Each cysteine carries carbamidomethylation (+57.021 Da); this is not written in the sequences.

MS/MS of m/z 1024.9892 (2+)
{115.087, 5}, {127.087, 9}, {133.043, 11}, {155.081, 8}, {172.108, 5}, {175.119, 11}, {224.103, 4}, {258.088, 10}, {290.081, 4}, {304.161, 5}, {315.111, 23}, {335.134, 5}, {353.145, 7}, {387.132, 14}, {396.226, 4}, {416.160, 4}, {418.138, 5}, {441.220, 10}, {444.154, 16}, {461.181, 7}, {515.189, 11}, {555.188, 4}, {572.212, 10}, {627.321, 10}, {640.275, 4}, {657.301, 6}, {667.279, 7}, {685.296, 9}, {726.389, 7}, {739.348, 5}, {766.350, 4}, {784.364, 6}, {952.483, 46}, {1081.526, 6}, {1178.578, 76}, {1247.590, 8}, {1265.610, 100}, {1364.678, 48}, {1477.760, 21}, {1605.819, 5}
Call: GPCEQLVSPEPEVSVHER 99%
Modified residues: only the fixed ones; Theoretical neutral mass: 2047.9633 Da; Precursor mass error: +0.3 ppm; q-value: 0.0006; Order not fixed by the main ion series: G1-P2, P11-E12, S14-V15
Peak identities: 175.119: y1, 304.161: y2, 441.220: y3, 627.321: y5, 726.389: y6, 952.483: y8, 1081.526: y9, 1178.578: y10, 1265.610: y11, 1364.678: y12, 1477.760: y13, 1605.819: y14, 155.081: b2, 315.111: b3, 444.154: b4, 572.212: b5, 685.296: b6, 784.364: b7, 1247.590: y11-H2O, 555.188: b5-NH3, 667.279: b6-H2O, 766.350: b7-H2O, 127.087: a2, 416.160: a4, 657.301: a6, 258.088: int(PC), 290.081: int(CE), 387.132: int(PCE), 418.138: int(CEQ), 515.189: int(PCEQ), 133.043: imm. C(cam)

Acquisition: The study's record names Spodoptera frugiperda and Trichoplusia ni. Digestion enzyme: trypsin. Where isotope peaks gave a fragment's charge, it was converted to its singly charged m/z.